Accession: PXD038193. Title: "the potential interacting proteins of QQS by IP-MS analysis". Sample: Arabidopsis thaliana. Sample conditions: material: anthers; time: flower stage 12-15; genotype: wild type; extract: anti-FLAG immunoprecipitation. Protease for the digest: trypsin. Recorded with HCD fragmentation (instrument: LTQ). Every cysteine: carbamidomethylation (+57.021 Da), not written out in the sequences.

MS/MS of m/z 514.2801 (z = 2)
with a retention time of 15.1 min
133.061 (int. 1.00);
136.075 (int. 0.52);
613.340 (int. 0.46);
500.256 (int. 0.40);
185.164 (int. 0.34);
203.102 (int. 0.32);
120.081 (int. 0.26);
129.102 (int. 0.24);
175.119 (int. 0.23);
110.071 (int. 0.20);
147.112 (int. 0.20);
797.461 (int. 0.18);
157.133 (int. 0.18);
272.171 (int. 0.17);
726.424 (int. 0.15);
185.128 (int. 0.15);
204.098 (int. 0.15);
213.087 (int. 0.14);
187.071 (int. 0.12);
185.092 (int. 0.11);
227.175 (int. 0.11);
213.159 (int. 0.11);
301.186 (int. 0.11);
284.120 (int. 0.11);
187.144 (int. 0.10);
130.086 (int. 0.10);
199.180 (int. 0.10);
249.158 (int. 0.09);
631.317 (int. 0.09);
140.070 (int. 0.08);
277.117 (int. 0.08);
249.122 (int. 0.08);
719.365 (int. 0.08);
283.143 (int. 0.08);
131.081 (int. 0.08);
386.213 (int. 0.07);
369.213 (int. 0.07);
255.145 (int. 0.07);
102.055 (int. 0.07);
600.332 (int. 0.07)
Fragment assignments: 175.119 = y1 +R, 272.171 = y2 +P, 386.213 = y3 +N, 500.256 = y4 +N, 613.340 = y5 +L, 726.424 = y6 +L, 797.461 = y7 +A, 255.145 = y2-NH3, 213.087 = b2-H2O, 284.120 = b3-H2O, 102.055 = a1, 203.102 = a2
Candidate: ETALLNNPR [confident, 99%]
Molecular formula: C43H74N14O15
Monoisotopic mass: 1026.5458 Da
Mass error: -0.2 ppm
Stretches of unproven order: E1-T2